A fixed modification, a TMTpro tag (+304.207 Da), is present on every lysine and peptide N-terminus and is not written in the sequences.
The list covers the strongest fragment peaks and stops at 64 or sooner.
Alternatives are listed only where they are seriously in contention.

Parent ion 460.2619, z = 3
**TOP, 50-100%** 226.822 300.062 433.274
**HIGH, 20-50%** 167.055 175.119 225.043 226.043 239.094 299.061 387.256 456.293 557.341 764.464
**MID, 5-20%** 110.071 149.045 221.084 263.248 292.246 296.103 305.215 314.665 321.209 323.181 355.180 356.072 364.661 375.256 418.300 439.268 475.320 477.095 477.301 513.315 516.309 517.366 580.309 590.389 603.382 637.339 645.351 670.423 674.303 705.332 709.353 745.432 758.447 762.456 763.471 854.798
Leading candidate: QM[Oxidation]EITPAIR
Estimated confidence: near certain
Formula: C53[13C]7H104N14[15N]2O18S; Theoretical neutral mass: 1377.7611 Da; Precursor error: +2.0 ppm; Cleavages seen: 6 of 8; Measured neutral mass: 1377.764 Da
Interpreted peaks: 175.119 -> y1 | 456.293 -> y4 | 557.341 -> y5 | 670.423 -> y6 | 433.274 -> b1 | 580.309 -> b2 | 709.353 -> b3 | 439.268 -> y4-NH3 | 516.309 -> b2-CH4SO | 645.351 -> b3-CH4SO | 305.215 -> whole tag

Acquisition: Proteins were digested with trypsin. The experiment used Orbitrap Fusion Lumos as its mass spectrometer.